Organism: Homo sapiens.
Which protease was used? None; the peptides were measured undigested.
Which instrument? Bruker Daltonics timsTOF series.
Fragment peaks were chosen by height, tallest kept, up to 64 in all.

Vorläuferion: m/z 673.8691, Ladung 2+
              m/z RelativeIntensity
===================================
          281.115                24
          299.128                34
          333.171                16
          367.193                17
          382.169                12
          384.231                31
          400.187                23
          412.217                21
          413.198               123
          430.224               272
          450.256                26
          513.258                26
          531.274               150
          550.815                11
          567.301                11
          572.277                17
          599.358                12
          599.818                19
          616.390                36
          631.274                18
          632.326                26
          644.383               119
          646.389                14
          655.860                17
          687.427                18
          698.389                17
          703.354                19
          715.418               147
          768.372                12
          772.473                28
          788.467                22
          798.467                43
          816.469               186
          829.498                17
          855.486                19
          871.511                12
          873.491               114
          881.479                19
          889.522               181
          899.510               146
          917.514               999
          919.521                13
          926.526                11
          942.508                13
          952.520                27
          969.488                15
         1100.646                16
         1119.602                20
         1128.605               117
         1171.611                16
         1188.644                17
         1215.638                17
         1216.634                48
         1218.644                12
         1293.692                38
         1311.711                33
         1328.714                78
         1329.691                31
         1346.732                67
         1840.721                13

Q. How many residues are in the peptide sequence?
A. 12 residues in total.

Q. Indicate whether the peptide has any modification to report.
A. None to report.

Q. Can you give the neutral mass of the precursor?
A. The neutral mass is 1345.724 Da, from (m/z − 1.00728) × 2.

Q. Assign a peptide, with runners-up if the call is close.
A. NLRFLATTPNSL, probability 98%

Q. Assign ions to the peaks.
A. 333.171 is y3+ +NSL | 430.224 is y4+ +P | 531.274 is y5+ +T | 632.326 is y6+ +T | 703.354 is y7+ +A | 1119.602 is y10+ +RFL | 384.231 is b3+ +NLR | 644.383 is b5+ +FL | 715.418 is b6+ +A | 816.469 is b7+ +T | 917.514 is b8+ +T | 1128.605 is b10+ +PN | 1215.638 is b11+ +S | 412.217 is y4-H2O+ | 413.198 is y4-NH3+ | 513.258 is y5-H2O+ | 698.389 is b6-NH3+ | 798.467 is b7-H2O+ | 899.510 is b8-H2O+ | 450.256 is b8-H2O++ | 599.818 is b11-NH3++ | 616.390 is a5+ | 687.427 is a6+ | 788.467 is a7+ | 889.522 is a8+ | 1346.732 is precursor+ | 299.128 is int(PNS)

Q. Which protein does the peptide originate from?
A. Fibronectin (FN1, P02751), residues 1999 to 2010.

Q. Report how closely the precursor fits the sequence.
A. Computed m/z 673.8750, giving -8.7 ppm error.

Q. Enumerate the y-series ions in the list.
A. y3, y4, y5, y6, y7 and y10.

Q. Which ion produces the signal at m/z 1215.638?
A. The peak at m/z 1215.638 is assigned to b11+, which represents the first 11 residues (NLRFLATTPNS), charge 1+.